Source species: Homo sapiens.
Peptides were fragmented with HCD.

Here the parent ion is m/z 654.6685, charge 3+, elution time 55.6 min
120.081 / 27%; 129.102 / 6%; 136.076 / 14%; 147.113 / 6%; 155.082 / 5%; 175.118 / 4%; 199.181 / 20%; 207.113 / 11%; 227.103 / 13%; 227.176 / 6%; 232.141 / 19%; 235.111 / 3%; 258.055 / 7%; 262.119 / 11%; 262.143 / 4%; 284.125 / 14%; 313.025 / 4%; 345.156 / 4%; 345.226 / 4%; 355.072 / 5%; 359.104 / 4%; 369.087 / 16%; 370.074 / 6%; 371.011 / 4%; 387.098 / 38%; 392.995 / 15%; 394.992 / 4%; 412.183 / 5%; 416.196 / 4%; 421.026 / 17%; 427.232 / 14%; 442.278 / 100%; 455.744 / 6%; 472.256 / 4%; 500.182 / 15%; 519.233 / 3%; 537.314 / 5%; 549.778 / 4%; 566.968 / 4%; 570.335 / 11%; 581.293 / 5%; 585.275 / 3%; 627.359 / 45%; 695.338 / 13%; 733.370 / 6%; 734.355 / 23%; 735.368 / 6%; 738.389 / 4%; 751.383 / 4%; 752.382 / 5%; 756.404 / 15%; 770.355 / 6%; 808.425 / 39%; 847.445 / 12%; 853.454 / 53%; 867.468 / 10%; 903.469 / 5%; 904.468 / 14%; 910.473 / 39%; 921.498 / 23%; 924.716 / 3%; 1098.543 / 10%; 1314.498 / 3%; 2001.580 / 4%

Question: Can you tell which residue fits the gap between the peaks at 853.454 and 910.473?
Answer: Gap: 57.019 | Match: glycine (G) | Residue mass: 57.021

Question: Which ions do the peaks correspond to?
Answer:
y_1 +R 175.118
y_2 +G 232.141
y_3 +L 345.226
y_4 +P 442.278
y_5 +Q 570.335
y_6 +G 627.359
y_7 +E 756.404
y_8 +P 853.454
y_8^2+ 427.232
y_9 +G 910.473
y_9^2+ 455.744
y_11 +GM 1098.543
y_11^2+ 549.778
b_2 +FN 262.119
b_7 751.383
b_9 +LG 921.498
y_7-H2O 738.389
b_3-H2O 345.156
b_4-H2O 416.196
b_7-H2O 733.370
b_7-NH3 734.355
b_8-NH3 847.445
b_9-H2O 903.469
b_9-NH3 904.468
int. GP 155.082
int. LL-CO 199.181
int. PE 227.103
int. LL 227.176
int. GPE 284.125
int. PEGQ 412.183
immonium F 120.081

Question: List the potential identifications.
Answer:
  FNTAFGLLGMGPEGQPLGR (near certain, 99%)